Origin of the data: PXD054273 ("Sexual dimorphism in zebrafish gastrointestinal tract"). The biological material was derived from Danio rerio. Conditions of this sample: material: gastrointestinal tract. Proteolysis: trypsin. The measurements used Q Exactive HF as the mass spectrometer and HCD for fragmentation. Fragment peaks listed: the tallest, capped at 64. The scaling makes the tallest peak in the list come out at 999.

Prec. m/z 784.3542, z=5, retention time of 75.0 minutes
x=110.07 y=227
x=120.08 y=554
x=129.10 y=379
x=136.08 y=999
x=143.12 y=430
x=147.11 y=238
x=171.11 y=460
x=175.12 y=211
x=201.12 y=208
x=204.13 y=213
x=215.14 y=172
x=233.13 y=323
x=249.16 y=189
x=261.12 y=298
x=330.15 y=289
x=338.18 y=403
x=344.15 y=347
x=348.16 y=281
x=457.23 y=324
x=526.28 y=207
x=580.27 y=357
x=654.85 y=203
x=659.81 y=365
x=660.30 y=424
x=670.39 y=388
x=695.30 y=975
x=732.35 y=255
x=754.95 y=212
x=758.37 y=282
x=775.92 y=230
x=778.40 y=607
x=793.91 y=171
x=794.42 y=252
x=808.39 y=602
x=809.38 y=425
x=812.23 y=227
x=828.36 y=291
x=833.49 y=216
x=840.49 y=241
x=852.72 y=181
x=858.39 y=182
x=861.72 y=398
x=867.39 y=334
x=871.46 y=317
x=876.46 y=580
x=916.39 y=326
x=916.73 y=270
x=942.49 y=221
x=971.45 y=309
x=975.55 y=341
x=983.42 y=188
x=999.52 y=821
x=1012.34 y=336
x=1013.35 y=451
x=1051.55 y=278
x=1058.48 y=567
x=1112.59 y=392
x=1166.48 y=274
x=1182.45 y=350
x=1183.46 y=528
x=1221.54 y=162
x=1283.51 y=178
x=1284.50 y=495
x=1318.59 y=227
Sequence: SIHGAGTPSSC[Carbamidomethyl]GSHFDANKEDFPTVPYSYLDFNDGK 90%
Precursor mass error: +1.8 ppm
Bonds covered: 11 of 35
Organism: Danio rerio
Precursor neutral mass: 3916.735 Da
Stretches of unproven order: S1-I2, G4-S9, S10-V25, Y29-L30, F32-D34
Peak identities:
immonium H 110.07
immonium F 120.08
y1-18 129.10
immonium Y 136.08
y1 147.11
b2 201.12
y2 204.13
b3 338.18
y6^2 348.16
y5 580.27
y11^2 659.81
y6 695.30
b9 808.39
b25^3 867.39
y8 971.45
y9 1058.48
y10 1221.54
y11 1318.59